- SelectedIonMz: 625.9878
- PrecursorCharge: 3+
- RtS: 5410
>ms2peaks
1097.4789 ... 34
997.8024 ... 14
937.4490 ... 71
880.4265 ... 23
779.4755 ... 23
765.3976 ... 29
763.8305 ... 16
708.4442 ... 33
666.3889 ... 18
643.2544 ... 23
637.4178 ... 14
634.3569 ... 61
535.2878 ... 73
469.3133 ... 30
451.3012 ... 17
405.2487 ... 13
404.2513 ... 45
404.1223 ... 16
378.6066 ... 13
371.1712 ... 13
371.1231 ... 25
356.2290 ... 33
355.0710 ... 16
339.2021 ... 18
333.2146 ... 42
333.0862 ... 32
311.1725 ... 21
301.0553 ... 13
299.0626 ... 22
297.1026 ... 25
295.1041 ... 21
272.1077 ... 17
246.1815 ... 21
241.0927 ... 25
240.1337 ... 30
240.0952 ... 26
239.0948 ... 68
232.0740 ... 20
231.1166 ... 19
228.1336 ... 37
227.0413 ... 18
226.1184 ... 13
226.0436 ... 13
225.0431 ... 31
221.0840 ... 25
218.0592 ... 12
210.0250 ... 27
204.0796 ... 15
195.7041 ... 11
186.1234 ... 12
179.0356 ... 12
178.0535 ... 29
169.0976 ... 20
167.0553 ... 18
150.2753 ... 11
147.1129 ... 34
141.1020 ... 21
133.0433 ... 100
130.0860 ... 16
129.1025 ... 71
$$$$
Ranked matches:
  LNKLPAAAC[Carbamidomethyl]GDMVMASVK (secure, 99%)
Mods: carbamidomethylation on C9 | Matched intensity: 56% | Bond coverage: 14 of 17 | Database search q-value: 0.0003 | Taxon: Chlamydomonas reinhardtii
Ion assignments: {"129.10": "y1-H2O", "130.09": "y1-NH3", "133.04": "imm. C(cam)", "147.11": "y1", "228.13": "b2", "240.13": "internal-PAA", "246.18": "y2", "311.17": "internal-PAAA", "333.09": "internal-C[Carbamidomethyl]GD", "333.21": "y3", "339.20": "b3-NH3", "356.23": "b3", "404.12": "internal-AC[Carbamidomethyl]GD", "404.25": "y4", "451.30": "b4-H2O", "469.31": "b4", "535.29": "y5", "634.36": "y6", "708.44": "b7", "765.40": "y7", "779.48": "b8", "880.43": "y8", "937.45": "y9", "1097.48": "y10"}

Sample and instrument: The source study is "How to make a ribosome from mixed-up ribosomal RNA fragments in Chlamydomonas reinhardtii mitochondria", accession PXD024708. Sample: Chlamydomonas reinhardtii. Proteins were subjected to digestion with trypsin. Run on Q Exactive.